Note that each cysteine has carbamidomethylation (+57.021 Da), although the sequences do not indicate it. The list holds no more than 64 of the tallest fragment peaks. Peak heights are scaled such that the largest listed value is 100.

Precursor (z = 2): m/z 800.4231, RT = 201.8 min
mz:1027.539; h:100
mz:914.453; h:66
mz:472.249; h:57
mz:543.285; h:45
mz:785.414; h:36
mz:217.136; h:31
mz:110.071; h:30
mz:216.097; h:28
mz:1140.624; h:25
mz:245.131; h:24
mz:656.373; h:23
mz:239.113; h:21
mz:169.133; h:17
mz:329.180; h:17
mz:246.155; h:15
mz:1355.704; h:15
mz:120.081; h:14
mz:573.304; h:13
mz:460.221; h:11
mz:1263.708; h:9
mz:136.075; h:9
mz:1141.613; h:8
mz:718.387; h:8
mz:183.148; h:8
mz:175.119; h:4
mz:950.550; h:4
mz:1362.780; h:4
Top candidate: LMSQILEEIAPEAR (confidence 0.50); LMSQIIEEIAPEAR (confidence 0.50)
I/L variants: identical fragment masses.
Precursor neutral mass: 1598.832 Da
Ions assigned for the leading candidate:
mz,ion
175.12,y1
246.16,y2
472.25,y4
543.29,y5
656.37,y6
785.41,y7
914.45,y8
1027.54,y9
1140.62,y10
1355.70,y12
245.13,b2
460.22,b4
573.30,b5
217.14,a2
216.10,int. SQ
329.18,int. SQI

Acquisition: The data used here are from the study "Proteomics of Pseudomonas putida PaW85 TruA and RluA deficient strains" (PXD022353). The sample originates from Pseudomonas putida KT2440. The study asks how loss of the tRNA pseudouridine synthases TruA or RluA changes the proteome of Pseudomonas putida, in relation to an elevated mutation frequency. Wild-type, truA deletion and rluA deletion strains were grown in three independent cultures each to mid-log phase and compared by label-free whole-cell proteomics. Digestion of the proteins employed trypsin. For these measurements the instrument was LTQ Orbitrap XL.